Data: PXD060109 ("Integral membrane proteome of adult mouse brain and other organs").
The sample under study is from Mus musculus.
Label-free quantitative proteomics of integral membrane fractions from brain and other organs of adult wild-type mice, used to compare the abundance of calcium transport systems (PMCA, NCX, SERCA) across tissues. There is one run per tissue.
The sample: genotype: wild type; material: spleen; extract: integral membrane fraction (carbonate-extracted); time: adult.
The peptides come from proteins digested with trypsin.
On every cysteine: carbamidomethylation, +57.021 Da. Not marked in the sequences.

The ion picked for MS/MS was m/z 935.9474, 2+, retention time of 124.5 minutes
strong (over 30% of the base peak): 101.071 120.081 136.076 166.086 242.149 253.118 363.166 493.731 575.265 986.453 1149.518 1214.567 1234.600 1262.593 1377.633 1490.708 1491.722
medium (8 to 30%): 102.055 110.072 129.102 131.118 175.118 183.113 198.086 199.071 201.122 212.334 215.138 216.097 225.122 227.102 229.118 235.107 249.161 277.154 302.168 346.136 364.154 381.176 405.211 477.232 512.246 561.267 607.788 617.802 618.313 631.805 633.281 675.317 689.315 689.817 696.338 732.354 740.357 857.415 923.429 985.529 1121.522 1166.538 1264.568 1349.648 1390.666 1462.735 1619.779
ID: LDPEERPTFEYLQSF
Estimated confidence: near certain
Could also be: n/a
Modifications: none
Chemical formula: C86H123N19O28
Precursor mass error: +0.9 ppm
Share of listed intensity explained: 46%
Bond coverage: 7 of 14
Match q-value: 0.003
Protein: Tyrosine-protein kinase Fgr (Fgr, P14234)
Location: 485-499
Peptide ends: one end was not made by the enzyme
Ions assigned: y1 at 166.086; y2 at 253.118; y3 at 381.176; b2 at 229.118; b6 at 740.357; b10 at 1214.567; b10++ at 607.788; b11 at 1377.633; b11++ at 689.315; b12 at 1490.708; y2-H2O at 235.107; y3-H2O at 363.166; y3-NH3 at 364.154; y4-NH3 at 477.232; a2 at 201.122; internal YLQ at 405.211; internal PEER at 512.246; Q immonium at 101.071; E immonium at 102.055; F immonium at 120.081; Y immonium at 136.076; b11++ 13C at 689.817; b12 13C at 1491.722